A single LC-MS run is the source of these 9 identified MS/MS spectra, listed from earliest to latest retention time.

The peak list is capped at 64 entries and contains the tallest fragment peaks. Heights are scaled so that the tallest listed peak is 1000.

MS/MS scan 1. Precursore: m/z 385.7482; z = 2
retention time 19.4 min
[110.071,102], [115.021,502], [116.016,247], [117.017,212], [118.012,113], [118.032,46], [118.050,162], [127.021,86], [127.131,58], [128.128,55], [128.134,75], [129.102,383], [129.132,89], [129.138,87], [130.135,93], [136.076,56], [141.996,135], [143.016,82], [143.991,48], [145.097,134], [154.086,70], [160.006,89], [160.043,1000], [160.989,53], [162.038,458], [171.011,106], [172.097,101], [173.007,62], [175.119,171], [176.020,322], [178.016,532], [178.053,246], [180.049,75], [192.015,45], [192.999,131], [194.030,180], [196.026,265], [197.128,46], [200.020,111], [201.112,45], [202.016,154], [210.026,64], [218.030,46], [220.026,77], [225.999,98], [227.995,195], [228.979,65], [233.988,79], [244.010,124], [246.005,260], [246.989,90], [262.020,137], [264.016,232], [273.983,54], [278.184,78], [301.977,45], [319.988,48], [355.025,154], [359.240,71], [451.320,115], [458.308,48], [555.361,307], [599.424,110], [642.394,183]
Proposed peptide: KSPVLAR
How sure: fairly high, 90%
Modified residues: none; Monoisotopic mass: 769.4810 Da; Protein's organism: Mus musculus
Fragment annotation: 175.119 [y1], 278.184 [y5(2+)], 359.240 [y3], 458.308 [y4], 555.361 [y5], 642.394 [y6]

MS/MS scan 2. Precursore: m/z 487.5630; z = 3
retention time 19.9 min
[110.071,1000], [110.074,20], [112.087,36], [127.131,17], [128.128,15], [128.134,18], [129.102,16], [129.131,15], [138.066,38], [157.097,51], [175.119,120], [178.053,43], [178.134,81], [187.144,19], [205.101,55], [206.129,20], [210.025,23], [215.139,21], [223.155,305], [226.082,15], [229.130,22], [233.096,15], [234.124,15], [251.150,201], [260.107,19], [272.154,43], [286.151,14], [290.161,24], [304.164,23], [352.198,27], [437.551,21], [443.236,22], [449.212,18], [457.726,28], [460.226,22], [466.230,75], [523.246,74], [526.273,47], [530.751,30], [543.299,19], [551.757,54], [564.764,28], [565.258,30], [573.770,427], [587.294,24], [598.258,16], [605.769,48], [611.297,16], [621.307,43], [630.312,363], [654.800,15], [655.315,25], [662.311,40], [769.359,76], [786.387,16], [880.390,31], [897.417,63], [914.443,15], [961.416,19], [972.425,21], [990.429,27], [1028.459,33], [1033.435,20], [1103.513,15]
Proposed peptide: HLTMQNEM(ox)RER
How sure: fairly high, 95%
Modified residues: oxidation on M8; Monoisotopic mass: 1459.6660 Da; Protein's organism: Mus musculus
Fragment annotation: 110.071 [immonium H], 112.087 [immonium R-NH3], 175.119 [y1], 187.144 [internal LT-CO], 205.101 [internal TM-CO], 215.139 [internal LT], 223.155 [a2], 233.096 [internal TM], 251.150 [b2], 260.107 [internal MQ], 286.151 [y2-H2O], 304.164 [y2], 352.198 [b3], 443.236 [y3-NH3], 466.230 [precursor-CH4SO(3+)], 543.299 [y4-CH4SO], 573.770 [y9-CH4SO(2+)], 605.769 [y9(2+)], 611.297 [b5], 630.312 [y10-CH4SO(2+)], 662.311 [y10(2+)], 786.387 [y6-CH4SO], 914.443 [y7-CH4SO], 961.416 [y7-NH3]

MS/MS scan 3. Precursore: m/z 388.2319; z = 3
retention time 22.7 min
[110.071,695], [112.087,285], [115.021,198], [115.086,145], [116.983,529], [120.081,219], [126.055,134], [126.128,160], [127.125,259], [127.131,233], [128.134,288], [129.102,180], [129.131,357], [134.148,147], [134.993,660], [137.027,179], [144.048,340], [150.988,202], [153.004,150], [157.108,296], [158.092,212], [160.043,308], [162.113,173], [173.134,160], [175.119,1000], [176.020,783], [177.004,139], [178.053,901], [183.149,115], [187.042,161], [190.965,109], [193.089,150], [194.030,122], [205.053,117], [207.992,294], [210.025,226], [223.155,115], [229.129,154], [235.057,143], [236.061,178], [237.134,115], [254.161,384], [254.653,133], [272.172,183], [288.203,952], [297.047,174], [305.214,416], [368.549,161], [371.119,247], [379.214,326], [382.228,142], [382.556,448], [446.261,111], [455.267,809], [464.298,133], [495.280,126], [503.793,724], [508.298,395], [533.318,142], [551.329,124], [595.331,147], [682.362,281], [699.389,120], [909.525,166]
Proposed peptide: RPPLSSPRPR
How sure: high, 99%
Modified residues: none; Monoisotopic mass: 1161.6731 Da; Protein's organism: Mus musculus
Fragment annotation: 112.087 [immonium R-NH3], 157.108 [y1-H2O], 158.092 [y1-NH3], 175.119 [y1], 237.134 [b2-NH3], 254.161 [b2], 254.653 [y4-NH3(2+)], 272.172 [y2], 382.228 [precursor-H2O(3+)], 382.556 [precursor-NH3(3+)], 446.261 [b8(2+)], 455.267 [y8(2+)], 464.298 [b4], 495.280 [y9-NH3(2+)], 503.793 [y9(2+)], 508.298 [y4-NH3], 533.318 [b5-H2O], 551.329 [b5], 595.331 [y5-NH3], 682.362 [y6-NH3], 699.389 [y6], 909.525 [y8]

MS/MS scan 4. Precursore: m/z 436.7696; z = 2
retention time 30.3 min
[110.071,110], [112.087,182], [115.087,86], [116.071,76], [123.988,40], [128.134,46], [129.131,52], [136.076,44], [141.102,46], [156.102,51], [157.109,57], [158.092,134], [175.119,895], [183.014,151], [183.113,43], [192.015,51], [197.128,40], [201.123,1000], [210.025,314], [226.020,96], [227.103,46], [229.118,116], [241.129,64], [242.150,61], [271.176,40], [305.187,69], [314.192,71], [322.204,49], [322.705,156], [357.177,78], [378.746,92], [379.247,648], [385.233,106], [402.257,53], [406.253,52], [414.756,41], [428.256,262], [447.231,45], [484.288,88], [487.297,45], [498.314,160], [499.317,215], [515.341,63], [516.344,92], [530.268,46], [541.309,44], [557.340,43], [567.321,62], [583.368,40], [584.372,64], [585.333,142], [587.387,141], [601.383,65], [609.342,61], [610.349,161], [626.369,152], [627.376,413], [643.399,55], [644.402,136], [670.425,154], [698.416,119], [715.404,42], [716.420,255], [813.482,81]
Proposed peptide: REVVTLR
How sure: fairly high, 95%
Modified residues: none; Monoisotopic mass: 871.5240 Da
Fragment annotation: 112.087 [immonium R-NH3], 157.109 [y1-H2O], 158.092 [y1-NH3], 175.119 [y1], 271.176 [y2-NH3], 428.256 [precursor-NH3(2+)], 484.288 [b4], 557.340 [a5], 567.321 [b5-H2O], 585.333 [b5], 587.387 [y5], 670.425 [a6], 698.416 [b6], 716.420 [y6]

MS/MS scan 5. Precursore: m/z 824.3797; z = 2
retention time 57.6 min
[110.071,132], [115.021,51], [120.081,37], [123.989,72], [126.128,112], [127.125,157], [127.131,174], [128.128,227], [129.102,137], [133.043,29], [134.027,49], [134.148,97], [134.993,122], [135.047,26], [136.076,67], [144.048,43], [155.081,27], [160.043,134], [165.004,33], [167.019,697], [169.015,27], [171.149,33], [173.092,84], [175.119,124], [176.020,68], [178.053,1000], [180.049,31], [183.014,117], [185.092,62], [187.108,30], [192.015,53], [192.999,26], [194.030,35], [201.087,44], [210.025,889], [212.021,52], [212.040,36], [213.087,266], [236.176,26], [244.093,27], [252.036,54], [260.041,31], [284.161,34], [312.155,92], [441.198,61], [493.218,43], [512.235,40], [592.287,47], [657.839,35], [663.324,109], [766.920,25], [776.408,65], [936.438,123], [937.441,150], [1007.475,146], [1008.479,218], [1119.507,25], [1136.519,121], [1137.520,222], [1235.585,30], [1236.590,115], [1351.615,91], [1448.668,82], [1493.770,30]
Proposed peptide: AEPDVEAC(cam)IAVC(cam)SAR
How sure: high, 99%
Modified residues: carbamidomethylation on C8 and carbamidomethylation on C12; Monoisotopic mass: 1646.7392 Da; Protein's organism: Mus musculus
Fragment annotation: 133.043 [immonium C(cam)], 173.092 [a2], 175.119 [y1], 201.087 [b2], 493.218 [y4], 512.235 [b5], 592.287 [y5], 663.324 [y6], 776.408 [y7], 936.438 [y8], 1007.475 [y9], 1136.519 [y10], 1137.520 [b11-H2O], 1235.585 [y11]

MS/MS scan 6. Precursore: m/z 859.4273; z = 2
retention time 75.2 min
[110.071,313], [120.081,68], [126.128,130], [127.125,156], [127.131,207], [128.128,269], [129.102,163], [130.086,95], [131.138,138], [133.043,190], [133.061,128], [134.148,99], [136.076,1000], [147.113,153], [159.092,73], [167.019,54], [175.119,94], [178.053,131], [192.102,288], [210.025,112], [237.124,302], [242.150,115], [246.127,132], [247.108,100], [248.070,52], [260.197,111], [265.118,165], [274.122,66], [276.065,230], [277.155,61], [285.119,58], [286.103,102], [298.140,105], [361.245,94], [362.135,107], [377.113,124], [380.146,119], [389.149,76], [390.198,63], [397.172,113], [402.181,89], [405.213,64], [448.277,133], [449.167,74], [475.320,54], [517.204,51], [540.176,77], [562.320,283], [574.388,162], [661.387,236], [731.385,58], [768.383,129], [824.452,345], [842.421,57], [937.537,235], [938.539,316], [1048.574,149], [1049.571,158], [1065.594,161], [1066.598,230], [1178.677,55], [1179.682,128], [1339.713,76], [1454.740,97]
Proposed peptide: YTDC(cam)LQLYVNSTLK
How sure: high, 99%
Modified residues: carbamidomethylation on C4; Monoisotopic mass: 1716.8393 Da; Protein's organism: Mus musculus
Fragment annotation: 129.102 [y1-H2O], 130.086 [y1-NH3], 133.043 [immonium C(cam)], 136.076 [immonium Y], 147.113 [y1], 237.124 [a2], 242.150 [internal LQ], 246.127 [internal C(cam)L-CO], 247.108 [b2-H2O], 248.070 [internal DC(cam)-CO], 260.197 [y2], 265.118 [b2], 274.122 [internal C(cam)L], 276.065 [internal DC(cam)], 277.155 [internal LY], 361.245 [y3], 362.135 [b3-H2O], 377.113 [internal TDC(cam)], 380.146 [b3], 389.149 [internal DC(cam)L], 402.181 [internal C(cam)LQ], 405.213 [internal QLY], 448.277 [y4], 517.204 [internal DC(cam)LQ], 540.176 [b4], 562.320 [y5], 661.387 [y6], 824.452 [y7], 937.537 [y8], 1048.574 [y9-NH3], 1049.571 [y9-NH3 13C], 1065.594 [y9], 1178.677 [y10]

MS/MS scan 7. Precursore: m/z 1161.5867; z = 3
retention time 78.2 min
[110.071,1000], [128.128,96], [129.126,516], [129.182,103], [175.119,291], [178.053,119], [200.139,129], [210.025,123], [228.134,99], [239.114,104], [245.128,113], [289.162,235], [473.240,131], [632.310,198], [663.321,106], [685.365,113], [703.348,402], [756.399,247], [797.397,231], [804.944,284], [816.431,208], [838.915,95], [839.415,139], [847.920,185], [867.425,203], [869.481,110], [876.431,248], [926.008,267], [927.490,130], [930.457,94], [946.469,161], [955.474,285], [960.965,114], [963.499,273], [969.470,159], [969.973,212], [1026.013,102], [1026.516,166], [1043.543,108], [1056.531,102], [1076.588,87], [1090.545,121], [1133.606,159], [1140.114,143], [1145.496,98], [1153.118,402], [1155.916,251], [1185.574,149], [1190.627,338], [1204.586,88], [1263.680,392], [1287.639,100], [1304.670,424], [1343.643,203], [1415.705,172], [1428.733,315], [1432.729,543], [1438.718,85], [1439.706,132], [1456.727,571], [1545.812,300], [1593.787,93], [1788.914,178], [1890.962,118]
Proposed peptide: QVVSRDLEEETGLHTGWIQNGGLFIASNQQR
How sure: high, 99%
Modified residues: none; Monoisotopic mass: 3481.7338 Da; Protein's organism: Mus musculus
Fragment annotation: 110.071 [immonium H], 175.119 [y1], 200.139 [a2], 228.134 [b2], 239.114 [internal HT], 632.310 [y5], 663.321 [b12-H2O(2+)], 685.365 [b6], 703.348 [y6], 797.397 [b14(2+)], 816.431 [y7], 838.915 [b15-H2O(2+)], 839.415 [b15-NH3(2+)], 847.920 [b15(2+)], 867.425 [b16-H2O(2+)], 876.431 [b16(2+)], 927.490 [b8], 946.469 [y8-NH3], 960.965 [b17-NH3(2+)], 963.499 [y8], 969.470 [b17(2+)], 969.973 [b17(2+) 13C], 1026.013 [b18(2+)], 1026.516 [b18(2+) 13C], 1056.531 [b9], 1076.588 [y9], 1090.545 [y20-NH3(2+)], 1133.606 [y10], 1155.916 [precursor-NH3(3+)], 1185.574 [b10], 1190.627 [y11], 1287.639 [y12-NH3], 1304.670 [y12], 1343.643 [b12], 1415.705 [y13-NH3], 1428.733 [a13], 1432.729 [y13], 1438.718 [b13-H2O], 1439.706 [b13-NH3], 1456.727 [b13], 1545.812 [y14], 1593.787 [b14], 1788.914 [y16]
Further peaks fit a co-eluting peptide: PFVELETNLPASRIPAGLENR/2 at m/z 1162.12, with 245.128 [b2], 289.162 [y2], 473.240 [b4], 756.399 [y7], 869.481 [y8], 930.457 [b8], 1043.543 [b9]

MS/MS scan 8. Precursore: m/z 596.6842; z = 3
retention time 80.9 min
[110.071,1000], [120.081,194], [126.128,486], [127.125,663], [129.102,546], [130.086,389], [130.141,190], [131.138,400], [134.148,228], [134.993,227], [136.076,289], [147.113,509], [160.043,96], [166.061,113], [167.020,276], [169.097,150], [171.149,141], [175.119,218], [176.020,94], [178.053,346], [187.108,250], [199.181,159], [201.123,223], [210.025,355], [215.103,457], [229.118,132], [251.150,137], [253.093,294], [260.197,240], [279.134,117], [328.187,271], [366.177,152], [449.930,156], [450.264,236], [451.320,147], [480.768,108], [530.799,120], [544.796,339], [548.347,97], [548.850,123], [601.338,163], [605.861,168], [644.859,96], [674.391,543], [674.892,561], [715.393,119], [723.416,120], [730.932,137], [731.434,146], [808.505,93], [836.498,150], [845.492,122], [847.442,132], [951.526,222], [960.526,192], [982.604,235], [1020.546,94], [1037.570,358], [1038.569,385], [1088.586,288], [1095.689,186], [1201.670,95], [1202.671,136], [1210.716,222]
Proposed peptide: VDLIHDLPRVELQIK
How sure: high, 99%
Modified residues: none; Monoisotopic mass: 1787.0305 Da; Protein's organism: Mus musculus
Fragment annotation: 110.071 [immonium H], 129.102 [y1-H2O], 130.086 [y1-NH3], 147.113 [y1], 187.108 [a2], 215.103 [b2], 260.197 [y2], 328.187 [b3], 366.177 [internal IHD], 548.347 [y9(2+)], 548.850 [y9(2+) 13C], 605.861 [y10(2+)], 674.391 [y11(2+)], 674.892 [y11(2+) 13C], 723.416 [internal PRVELQ], 730.932 [y12(2+)], 731.434 [y12(2+) 13C], 982.604 [y8], 1095.689 [y9], 1210.716 [y10]

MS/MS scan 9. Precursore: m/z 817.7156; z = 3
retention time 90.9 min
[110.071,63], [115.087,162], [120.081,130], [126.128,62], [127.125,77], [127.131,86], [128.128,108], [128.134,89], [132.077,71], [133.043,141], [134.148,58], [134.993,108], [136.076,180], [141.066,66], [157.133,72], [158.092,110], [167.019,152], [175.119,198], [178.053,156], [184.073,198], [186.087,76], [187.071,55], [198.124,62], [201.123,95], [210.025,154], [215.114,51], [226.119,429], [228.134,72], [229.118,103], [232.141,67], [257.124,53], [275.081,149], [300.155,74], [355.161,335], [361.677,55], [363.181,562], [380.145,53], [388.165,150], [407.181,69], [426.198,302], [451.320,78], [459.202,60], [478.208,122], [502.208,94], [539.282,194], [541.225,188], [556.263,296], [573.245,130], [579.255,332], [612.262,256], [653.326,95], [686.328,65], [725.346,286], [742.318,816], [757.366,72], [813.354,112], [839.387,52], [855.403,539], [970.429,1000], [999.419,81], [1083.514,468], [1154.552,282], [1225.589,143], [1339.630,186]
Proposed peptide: ADPQEAINC(cam)LNAAIDIYTDMGR
How sure: high, 99%
Modified residues: carbamidomethylation on C9; Monoisotopic mass: 2450.1206 Da; Protein's organism: Mus musculus
Fragment annotation: 133.043 [immonium C(cam)], 136.076 [immonium Y], 158.092 [y1-NH3], 175.119 [y1], 186.087 [internal NA], 187.071 [b2], 198.124 [internal PQ-CO], 201.123 [internal ID-CO], 215.114 [y2-NH3], 226.119 [internal PQ], 228.134 [internal IN], 229.118 [internal ID], 232.141 [y2], 257.124 [internal NAA], 275.081 [internal NC(cam)], 300.155 [internal AID], 355.161 [internal PQE], 363.181 [y3], 380.145 [internal YTD], 388.165 [internal INC(cam)], 426.198 [internal PQEA], 459.202 [internal AINC(cam)], 478.208 [y4], 502.208 [internal NC(cam)LN], 539.282 [internal PQEAI], 541.225 [b5], 579.255 [y5], 612.262 [b6], 653.326 [internal PQEAIN], 725.346 [b7], 742.318 [y6], 839.387 [b8], 855.403 [y7], 970.429 [y8], 999.419 [b9], 1083.514 [y9], 1154.552 [y10], 1225.589 [y11], 1339.630 [y12]

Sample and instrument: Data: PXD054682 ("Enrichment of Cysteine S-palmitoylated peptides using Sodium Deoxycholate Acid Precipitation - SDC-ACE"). The study's record names Acyrthosiphon pisum and Mus musculus. The study introduces SDC-ACE, an enrichment method for S-palmitoylated peptides based on their co-precipitation with sodium deoxycholate under acidic conditions. It is applied to mouse brain, to six mouse tissues compared by TMTpro labelling, and to brains of diabetic db/db mice versus wild type. Experimental condition: material: tissue membrane protein fraction (pooled TMT mix of six tissues); tmt channels: kidney, heart, brain, liver, brown adipose tissue, white adipose tissue (2 replicates each), tissue mixture; extract: SDC-ACE enriched de-palmitoylated peptides; method: TMTpro labelling, high pH RP fractionation, Orbitrap Exploris 480, HCD; fraction: high pH fraction 01. The digestion used trypsin. Note that fragmentation was by HCD.